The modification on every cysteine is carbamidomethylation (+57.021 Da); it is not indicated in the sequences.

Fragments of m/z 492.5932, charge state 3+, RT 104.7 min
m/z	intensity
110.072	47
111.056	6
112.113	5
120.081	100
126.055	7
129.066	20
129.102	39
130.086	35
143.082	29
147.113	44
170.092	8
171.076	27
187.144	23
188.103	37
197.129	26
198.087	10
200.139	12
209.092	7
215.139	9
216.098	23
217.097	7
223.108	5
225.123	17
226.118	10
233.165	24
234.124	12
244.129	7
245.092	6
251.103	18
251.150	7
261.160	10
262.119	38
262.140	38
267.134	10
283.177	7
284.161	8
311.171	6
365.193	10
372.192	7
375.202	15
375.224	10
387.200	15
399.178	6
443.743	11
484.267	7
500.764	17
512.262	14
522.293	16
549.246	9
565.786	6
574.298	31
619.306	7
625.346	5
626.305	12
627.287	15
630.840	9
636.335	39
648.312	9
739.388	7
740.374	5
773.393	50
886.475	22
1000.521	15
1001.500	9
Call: NTLFNLHNFLDK
Match confidence: very strong, 99%
Other contenders: -
Modifications: none
Formula: C68H102N18O19
Theoretical neutral mass: 1474.7569 Da
Precursor mass error: +0.6 ppm
Share of listed intensity explained: 74%
Backbone bonds with an ion: 10 of 11
Precursor neutral mass: 1474.758 Da
Residues whose order the peaks leave open: N1-T2
Peaks accounted for: H immonium (110.072), F immonium (120.081), y1-H2O (129.102), y1-NH3 (130.086), y1 (147.113), internal-TL-CO (187.144), a2 (188.103), internal-TL-H2O (197.129), b2-H2O (198.087), internal-TL (215.139), b2 (216.098), internal-LF-CO (233.165), internal-FN-CO (234.124), y2-H2O (244.129), internal-LH (251.150), internal-LF (261.160), internal-FN (262.119), y2 (262.140), b3-H2O (311.171), internal-NLH (365.193), internal-LFN (375.202), y3 (375.224), y6++ (387.200), internal-HNF (399.178), y7++ (443.743), y8++ (500.764), internal-FNLH (512.262), y4 (522.293), y9-NH3++ (565.786), y9++ (574.298), y5-NH3 (619.306), y10++ (630.840), y5 (636.335), y6 (773.393), y7 (886.475), y8 (1000.521)

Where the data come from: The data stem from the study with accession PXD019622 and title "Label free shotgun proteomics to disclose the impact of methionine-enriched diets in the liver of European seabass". Origin (species): Dicentrarchus labrax. Sample details: material: liver; time: 85 days of feeding. The peptides result from digestion with trypsin. Recorded on Q Exactive.